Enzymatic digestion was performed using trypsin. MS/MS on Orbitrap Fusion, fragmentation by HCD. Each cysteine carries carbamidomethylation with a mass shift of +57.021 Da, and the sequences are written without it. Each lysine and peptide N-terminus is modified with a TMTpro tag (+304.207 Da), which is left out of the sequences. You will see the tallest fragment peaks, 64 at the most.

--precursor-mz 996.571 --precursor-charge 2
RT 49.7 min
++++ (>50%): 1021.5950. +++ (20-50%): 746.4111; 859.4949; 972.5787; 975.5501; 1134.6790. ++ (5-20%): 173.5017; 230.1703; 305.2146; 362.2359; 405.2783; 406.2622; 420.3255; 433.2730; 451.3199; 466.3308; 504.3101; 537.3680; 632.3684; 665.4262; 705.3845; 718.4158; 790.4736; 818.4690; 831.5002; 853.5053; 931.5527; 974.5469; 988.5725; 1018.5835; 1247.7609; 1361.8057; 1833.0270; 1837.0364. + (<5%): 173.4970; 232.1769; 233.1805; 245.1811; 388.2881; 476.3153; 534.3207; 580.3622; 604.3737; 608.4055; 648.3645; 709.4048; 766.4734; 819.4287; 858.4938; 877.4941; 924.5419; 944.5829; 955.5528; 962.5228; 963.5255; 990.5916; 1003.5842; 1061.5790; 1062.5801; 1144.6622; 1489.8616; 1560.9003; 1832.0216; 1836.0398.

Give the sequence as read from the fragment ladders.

For precursor m/z 996.571 and charge 2+: neutral mass 1991.127 Da.

y series, C-terminal residue first, counted from water plus a proton (19.018):
y1 451.3199: +432.3021 = K(+304.21)
y2 580.3622: +129.0423 = E
y3 709.4048: +129.0426 = E
y5 877.4941: +168.0893 = a mass that would fit A + P
y6 974.5469: +97.0528 = P
y7 1061.5790: +87.0321 = S
Remaining mass between the last y ion and MH+: 930.56 = a stretch that the mass alone does not identify

b-ion series, N-terminus onward, starting at 1.007 (a proton):
b1 406.2622: +405.2549 = T with the terminal +304.21
b2 534.3207: +128.0585 = Q
b3 648.3645: +114.0438 = N
b4 705.3845: +57.0200 = G
b5 818.4690: +113.0845 = L/I
b6 931.5527: +113.0837 = L/I
b7 1018.5835: +87.0308 = S

Result: TQNGLLSP[168.0893 Da]EEK, incomplete where a mass is shown. Each L may be isoleucine.

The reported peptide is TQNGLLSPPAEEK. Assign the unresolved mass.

168.0893 = PA (calculated 168.090)
The whole peptide comes to 1991.118 Da, against 1991.127 measured.

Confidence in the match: almost certain, 99%
Marked peaks:
y6 M+1	975.55
y6	974.55
intact tag	305.21
b5	818.47
y1	451.32
b7	1018.58
b6	931.55
b4	705.38
b1	406.26
a5	790.47
y2	580.36
y7 M+1	1062.58
y7	1061.58
y5	877.49
b2	534.32
y3	709.40
b3	648.36
a7	990.59